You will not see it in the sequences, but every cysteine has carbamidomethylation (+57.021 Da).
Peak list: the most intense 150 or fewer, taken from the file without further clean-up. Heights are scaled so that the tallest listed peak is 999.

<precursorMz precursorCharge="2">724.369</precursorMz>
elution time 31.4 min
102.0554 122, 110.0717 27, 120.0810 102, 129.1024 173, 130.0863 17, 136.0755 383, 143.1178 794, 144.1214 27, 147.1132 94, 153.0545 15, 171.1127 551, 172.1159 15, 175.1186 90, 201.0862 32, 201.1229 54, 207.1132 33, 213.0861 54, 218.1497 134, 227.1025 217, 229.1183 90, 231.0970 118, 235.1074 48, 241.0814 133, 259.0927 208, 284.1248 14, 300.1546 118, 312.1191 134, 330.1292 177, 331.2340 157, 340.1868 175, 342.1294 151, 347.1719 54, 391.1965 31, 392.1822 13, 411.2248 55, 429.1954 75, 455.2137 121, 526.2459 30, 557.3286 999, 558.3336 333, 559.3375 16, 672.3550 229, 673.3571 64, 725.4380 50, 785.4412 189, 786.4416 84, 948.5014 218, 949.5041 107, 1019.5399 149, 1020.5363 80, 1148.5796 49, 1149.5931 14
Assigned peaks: 147.1132 [y1+ +K], 218.1497 [y2+ +A], 331.2340 [y3+ +I], 557.3286 [y5+ +PE], 672.3550 [y6+ +D], 785.4412 [y7+ +I], 948.5014 [y8+ +Y], 1019.5399 [y9+ +A], 1148.5796 [y10+ +E], 171.1127 [b2+ +AV], 300.1546 [b3+ +E], 429.1954 [b4+ +E], 129.1024 [y1-H2O+], 130.0863 [y1-NH3+], 201.1229 [y2-NH3+], 143.1178 [a2+], 201.0862 [internal EA], 207.1132 [internal AY-CO], 213.0861 [internal DP], 227.1025 [internal PE], 229.1183 [internal VE], 231.0970 [internal EE-CO], 235.1074 [internal AY], 241.0814 [internal EE-H2O], 259.0927 [internal EE], 312.1191 [internal EEA-H2O], 330.1292 [internal EEA], 340.1868 [internal PEI], 342.1294 [internal DPE], 392.1822 [internal YID], 411.2248 [internal PEIA], 455.2137 [internal IDPE], 102.0554 [imm. E], 136.0755 [imm. Y], 144.1214 [a2+ M+1], 172.1159 [b2+ M+1], 558.3336 [y5+ M+1], 559.3375 [y5+ M+2], 673.3571 [y6+ M+1], 786.4416 [y7+ M+1], 949.5041 [y8+ M+1], 1020.5363 [y9+ M+1], 1149.5931 [y10+ M+1]
Putative peptide: AVEEAYIDPEIAK (99%)
Molecular formula: C65H102N14O23 | Calculated mass: 1446.7242 Da | Backbone bonds with an ion: 10 of 12 | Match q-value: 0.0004 | Source protein: Stress-induced protein sti1 (LMXM_08_1110, E9AMI1) | Residues: 346-358 | Organism: Leishmania mexicana

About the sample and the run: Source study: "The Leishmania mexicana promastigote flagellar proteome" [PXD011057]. The sample analysed here came from Leishmania mexicana MHOM/GT/2001/U1103. Sample conditions: run type: fraction series; time: promastigote stage; material: deflagellated cell bodies; extract: detergent-soluble (1% octylglucoside supernatant); fraction: gel slice 3. Proteins were subjected to digestion with trypsin. Source instrument: Q Exactive.